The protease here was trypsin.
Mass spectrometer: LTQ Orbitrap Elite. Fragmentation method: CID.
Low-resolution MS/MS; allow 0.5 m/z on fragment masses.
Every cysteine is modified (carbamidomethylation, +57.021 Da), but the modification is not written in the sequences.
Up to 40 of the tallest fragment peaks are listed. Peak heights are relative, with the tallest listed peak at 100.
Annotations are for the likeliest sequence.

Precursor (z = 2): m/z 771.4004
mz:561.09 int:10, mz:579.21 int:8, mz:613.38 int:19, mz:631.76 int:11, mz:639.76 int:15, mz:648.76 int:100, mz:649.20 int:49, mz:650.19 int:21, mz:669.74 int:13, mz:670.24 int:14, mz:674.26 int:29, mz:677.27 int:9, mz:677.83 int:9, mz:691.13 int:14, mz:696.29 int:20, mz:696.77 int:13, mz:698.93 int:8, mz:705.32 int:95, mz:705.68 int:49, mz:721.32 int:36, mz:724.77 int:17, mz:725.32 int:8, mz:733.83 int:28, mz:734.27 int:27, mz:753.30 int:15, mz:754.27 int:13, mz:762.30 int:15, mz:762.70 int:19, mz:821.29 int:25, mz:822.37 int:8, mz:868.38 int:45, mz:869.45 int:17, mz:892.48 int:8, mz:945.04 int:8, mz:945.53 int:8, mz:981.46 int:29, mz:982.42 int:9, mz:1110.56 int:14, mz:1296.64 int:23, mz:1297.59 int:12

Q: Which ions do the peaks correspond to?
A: y6+ (561.09); y7+ (674.26); y8+ (821.29); y9+ (892.48); b5+ (579.21); b7+ (721.32); b8+ (868.38); b9+ (981.46); b10+ (1110.56); b11++ (613.38); b12+ (1296.64); b12++ (648.76); b13++ (705.32); b14++ (733.83); y10-H2O+ (945.53); precursor-H2O++ (762.30); y8+ M+1 (822.37); b8+ M+1 (869.45); b9+ M+1 (982.42); b12+ M+1 (1297.59)

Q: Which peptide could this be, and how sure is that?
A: HLSQLAAFLEDALGG
Assignment confidence: 0.99

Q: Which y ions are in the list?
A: y6, y7, y8 and y9.

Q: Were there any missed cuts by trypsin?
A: No missed sites.

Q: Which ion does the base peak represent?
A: Assignment for m/z 648.76: b12++, i.e. the first 12 residues (HLSQLAAFLEDA), charge 2+.